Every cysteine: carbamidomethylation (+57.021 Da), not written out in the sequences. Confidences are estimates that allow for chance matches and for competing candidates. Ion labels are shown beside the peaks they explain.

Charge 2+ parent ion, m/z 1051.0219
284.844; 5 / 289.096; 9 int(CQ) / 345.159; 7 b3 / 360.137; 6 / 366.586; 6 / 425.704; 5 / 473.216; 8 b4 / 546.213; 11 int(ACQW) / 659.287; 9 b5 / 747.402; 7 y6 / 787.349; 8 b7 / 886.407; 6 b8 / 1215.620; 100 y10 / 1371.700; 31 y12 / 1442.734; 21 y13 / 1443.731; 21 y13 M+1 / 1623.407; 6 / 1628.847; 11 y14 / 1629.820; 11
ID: IACQWAGVPLEESEVKER
Match confidence: strong, 90%
Modified residues: only the fixed ones
Formula: C91H145N25O30S
Theoretical neutral mass: 2100.0310 Da
Precursor error: -0.8 ppm
Matched intensity: 87%
Bond coverage: 7 of 17
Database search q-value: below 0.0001
Taxon: Bacillus atrophaeus
Order not shown by the fragments: I1-C3, P9-E12, S13-R18

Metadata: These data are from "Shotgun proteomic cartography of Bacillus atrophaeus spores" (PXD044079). The sample was taken from Bacillus atrophaeus ATCC 9372. Recorded for this sample: strain: ATCC 9372; material: spores; extract: SDS-PAGE single band, trypsin digest. The peptides come from proteins digested with trypsin. MS used: Q Exactive HF.